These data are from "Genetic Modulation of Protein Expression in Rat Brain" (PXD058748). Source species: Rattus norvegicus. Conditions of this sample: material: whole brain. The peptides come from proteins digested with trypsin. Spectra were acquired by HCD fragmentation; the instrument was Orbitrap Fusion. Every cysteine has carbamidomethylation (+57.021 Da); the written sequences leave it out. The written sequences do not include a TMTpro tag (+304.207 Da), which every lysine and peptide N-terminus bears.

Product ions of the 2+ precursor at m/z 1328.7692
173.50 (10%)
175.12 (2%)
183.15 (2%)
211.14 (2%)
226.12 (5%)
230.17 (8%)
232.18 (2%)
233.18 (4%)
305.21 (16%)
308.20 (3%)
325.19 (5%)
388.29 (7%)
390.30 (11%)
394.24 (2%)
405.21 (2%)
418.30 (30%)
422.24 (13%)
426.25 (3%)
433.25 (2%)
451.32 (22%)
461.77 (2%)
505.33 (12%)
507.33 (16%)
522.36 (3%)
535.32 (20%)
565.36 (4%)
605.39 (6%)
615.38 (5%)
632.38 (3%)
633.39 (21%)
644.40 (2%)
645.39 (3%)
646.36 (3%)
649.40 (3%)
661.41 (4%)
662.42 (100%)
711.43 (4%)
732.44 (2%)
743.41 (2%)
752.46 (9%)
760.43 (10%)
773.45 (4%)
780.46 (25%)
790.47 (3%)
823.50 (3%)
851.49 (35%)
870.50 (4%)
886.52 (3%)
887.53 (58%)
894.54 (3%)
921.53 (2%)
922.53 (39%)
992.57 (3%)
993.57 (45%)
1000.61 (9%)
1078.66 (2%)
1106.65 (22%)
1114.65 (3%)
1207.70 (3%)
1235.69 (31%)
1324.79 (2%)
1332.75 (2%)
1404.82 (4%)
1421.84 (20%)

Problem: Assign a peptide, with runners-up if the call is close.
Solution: LSQFAAALEPPLNLPQPNK (high)

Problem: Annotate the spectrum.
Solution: internal PL-CO at 183.15, internal PL at 211.14, internal PQ at 226.12, cleaved tag at 305.21, internal PPL at 308.20, internal PLN at 325.19, a1+ at 390.30, b1+ at 418.30, internal PPLN at 422.24, y1+ at 451.32, b2+ at 505.33, internal PPLNL at 535.32, y2+ at 565.36, a3+ at 605.39, b3-H2O+ at 615.38, internal PPLNLP at 632.38, b3+ at 633.39, y3-H2O+ at 644.40, y3-NH3+ at 645.39, y3+ at 662.42, y10++ at 711.43, a4+ at 752.46, y4-NH3+ at 773.45, b4+ at 780.46, y4+ at 790.47, a5+ at 823.50, b5+ at 851.49, y5-NH3+ at 870.50, y5+ at 887.53, a6+ at 894.54, b6+ at 922.53, b7+ at 993.57, y6+ at 1000.61, a8+ at 1078.66, b8+ at 1106.65, y7+ at 1114.65, a9+ at 1207.70, b9+ at 1235.69, y9+ at 1324.79, b10+ at 1332.75, y10-NH3+ at 1404.82, y10+ at 1421.84

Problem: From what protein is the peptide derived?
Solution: Sodium channel protein type 1 subunit alpha (Scn1a, P04774), residues 1828 to 1846 (shared; other genes: 2).